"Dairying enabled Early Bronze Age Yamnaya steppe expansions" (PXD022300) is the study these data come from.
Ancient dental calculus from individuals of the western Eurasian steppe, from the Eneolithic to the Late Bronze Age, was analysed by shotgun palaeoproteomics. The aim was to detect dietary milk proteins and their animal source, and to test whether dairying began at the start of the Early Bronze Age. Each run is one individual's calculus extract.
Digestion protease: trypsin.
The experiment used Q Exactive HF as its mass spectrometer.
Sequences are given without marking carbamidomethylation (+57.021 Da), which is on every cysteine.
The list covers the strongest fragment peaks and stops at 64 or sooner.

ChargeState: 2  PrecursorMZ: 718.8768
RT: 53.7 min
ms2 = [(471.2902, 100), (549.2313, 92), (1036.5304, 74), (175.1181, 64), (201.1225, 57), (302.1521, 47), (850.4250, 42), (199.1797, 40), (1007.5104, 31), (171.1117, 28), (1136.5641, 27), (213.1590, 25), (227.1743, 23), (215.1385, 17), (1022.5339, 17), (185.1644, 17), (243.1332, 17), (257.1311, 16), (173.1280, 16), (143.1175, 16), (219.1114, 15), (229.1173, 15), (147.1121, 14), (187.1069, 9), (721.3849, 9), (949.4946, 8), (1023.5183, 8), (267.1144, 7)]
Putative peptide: GLMVSVESYPNLK
Probability: 0.99
Lower-ranked matches: nothing close
Formula: C64H105N15O20S; Share of listed intensity explained: 40%; Bond coverage: 8 of 12; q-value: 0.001; Stretches of unproven order: G1-L2, S8-Y9, P10-L12
Explained peaks: a2 = 143.1175; y1 = 147.1121; b2 = 171.1117; b3 = 302.1521; y4 = 471.2902; y6 = 721.3849; y7 = 850.4250; y8 = 949.4946; y9 = 1036.5304